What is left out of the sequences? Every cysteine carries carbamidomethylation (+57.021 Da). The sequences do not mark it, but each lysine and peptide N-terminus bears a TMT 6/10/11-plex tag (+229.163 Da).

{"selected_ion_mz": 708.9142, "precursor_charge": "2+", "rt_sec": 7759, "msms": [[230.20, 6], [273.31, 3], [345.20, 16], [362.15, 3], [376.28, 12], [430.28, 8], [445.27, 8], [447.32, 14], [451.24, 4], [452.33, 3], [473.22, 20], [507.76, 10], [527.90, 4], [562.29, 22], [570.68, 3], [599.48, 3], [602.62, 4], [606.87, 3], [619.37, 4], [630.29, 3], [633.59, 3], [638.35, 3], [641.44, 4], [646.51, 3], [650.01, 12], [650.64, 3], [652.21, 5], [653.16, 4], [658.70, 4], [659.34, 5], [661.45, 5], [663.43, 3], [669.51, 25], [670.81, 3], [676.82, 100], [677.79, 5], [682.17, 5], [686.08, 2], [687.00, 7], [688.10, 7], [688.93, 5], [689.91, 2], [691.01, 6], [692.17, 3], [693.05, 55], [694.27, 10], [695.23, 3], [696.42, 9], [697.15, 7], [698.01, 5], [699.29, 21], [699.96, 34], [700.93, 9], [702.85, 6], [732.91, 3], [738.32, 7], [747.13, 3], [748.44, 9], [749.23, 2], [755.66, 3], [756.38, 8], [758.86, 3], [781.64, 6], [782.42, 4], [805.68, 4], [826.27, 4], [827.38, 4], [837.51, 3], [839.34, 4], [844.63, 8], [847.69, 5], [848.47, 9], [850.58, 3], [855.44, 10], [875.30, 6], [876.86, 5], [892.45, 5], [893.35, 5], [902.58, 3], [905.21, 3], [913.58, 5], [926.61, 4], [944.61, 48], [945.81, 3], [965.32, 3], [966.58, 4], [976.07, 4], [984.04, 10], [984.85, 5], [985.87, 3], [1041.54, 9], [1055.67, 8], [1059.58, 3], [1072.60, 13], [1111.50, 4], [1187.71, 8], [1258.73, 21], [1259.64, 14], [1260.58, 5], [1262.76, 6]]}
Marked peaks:
  376.28 y1 +K
  562.29 y2 +W
  661.45 y3 +V
  748.44 y4 +S
  944.61 y6 +PV
  1072.60 y7 +Q
  345.20 b1 +D
  473.22 b2 +Q
  669.51 b4 +PV
  756.38 b5 +S
  855.44 b6 +V
  1041.54 b7 +W
  926.61 y6-18
  738.32 b5-18
  837.51 b6-18
  445.27 a2
  699.96 precursor-18^2+
Sequences that fit:
1. DQPVSVWK (0.99)
Mods: only the fixed ones
Mass error: -2.8 ppm
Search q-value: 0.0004
Organism: Rattus norvegicus

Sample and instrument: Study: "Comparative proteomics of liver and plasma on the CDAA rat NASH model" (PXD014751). Sample from Rattus norvegicus. Sample conditions: strain: Han Wistar (RjHan:WI); time: 12 weeks on diet; diet: CDAA and CSAA animals mixed in one TMT plex. Proteins were cut into peptides with trypsin. Fragmentation: CID; instrument: Orbitrap Fusion Lumos. Fragment m/z values are accurate only to about 0.5.